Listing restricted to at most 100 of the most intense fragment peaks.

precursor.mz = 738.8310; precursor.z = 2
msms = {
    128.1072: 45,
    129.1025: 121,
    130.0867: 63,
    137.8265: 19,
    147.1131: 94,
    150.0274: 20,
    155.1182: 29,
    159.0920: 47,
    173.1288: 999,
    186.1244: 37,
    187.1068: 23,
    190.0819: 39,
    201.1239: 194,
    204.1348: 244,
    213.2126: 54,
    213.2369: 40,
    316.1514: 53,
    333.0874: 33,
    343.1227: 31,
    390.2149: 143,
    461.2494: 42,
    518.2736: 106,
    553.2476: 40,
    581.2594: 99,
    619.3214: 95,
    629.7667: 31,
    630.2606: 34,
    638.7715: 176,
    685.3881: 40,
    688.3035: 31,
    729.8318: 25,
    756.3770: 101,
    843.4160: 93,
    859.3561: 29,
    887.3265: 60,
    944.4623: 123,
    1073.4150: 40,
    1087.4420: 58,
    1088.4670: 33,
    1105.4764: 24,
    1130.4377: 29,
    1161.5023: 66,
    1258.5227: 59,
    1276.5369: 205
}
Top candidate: TVDGC(cam)TSHTGAWGK
Confidence: confident, 99%
PTMs: carbamidomethylation on C5; Elemental formula: C61H93N19O22S; Monoisotopic mass: 1475.6463 Da; Precursor error: +0.8 ppm; Intensity explained: 86%; Cleavages seen: 12 of 13; Protein: Collagen alpha-1(I) chain (COL1A1, P02452); Location: 1411-1424; Taxon: Homo sapiens; Measured neutral mass: 1475.647 Da; Termini: one end was not made by the enzyme
Peak annotations: y1-18 at 129.1025, y1-17 at 130.0867, y1 at 147.1131, immonium W at 159.0920, a2 at 173.1288, y2-18 at 186.1244, y2-17 at 187.1068, b2 at 201.1239, y2 at 204.1348, b3 at 316.1514, internal DGC(cam) at 333.0874, y3 at 390.2149, y4 at 461.2494, y5 at 518.2736, y11(2+) at 581.2594, y6 at 619.3214, y12-18(2+) at 629.7667, y12-17(2+) at 630.2606, y12(2+) at 638.7715, y13(2+) at 688.3035, parent-18(2+) at 729.8318, y7 at 756.3770, y8 at 843.4160, y9 at 944.4623, b11 at 1087.4420, y11 at 1161.5023, y12-18 at 1258.5227, y12 at 1276.5369

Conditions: The sample derives from Homo sapiens. The study follows how protein lysine acetylation changes as human SGBS preadipocytes differentiate into mature adipocytes. Cells were sampled at the start of differentiation (day 0), at an intermediate stage (day 6) and at the end (day 12), in triplicate. Acetylated peptides were enriched and measured by label-free proteomics alongside the complementary proteome. Sample conditions: strain: SGBS; material: differentiating adipocytes (cells); treatment: adipogenic differentiation; extract: acetyl-lysine immunoaffinity enriched peptides. Proteins were cut into peptides with trypsin. Acquired on Q Exactive HF.